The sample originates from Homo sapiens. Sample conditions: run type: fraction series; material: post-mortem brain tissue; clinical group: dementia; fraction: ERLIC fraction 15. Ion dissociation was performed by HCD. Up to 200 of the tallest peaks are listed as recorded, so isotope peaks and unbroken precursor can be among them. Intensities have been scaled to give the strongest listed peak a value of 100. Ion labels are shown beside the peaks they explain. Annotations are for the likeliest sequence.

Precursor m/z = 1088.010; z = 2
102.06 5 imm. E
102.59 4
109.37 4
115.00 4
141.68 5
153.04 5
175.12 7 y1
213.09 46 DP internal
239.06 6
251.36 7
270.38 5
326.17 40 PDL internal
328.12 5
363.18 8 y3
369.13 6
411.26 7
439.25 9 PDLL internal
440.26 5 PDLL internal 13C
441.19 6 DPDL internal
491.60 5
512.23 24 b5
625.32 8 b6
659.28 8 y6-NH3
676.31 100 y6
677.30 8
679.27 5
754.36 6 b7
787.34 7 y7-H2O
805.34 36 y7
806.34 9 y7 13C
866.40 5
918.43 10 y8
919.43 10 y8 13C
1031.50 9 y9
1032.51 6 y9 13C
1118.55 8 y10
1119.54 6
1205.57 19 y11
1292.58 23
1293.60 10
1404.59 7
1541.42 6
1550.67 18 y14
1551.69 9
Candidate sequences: {"ADPDLLEESSSLLEPSEMGR": "99%"}
Mods: none
Formula: C90H147N23O37S
Calculated mass: 2174.0049 Da
Matched intensity: 74%
Taxon: Homo sapiens
Order taken from the database: A1-L5, E8-S9, P15-E17, M18-G19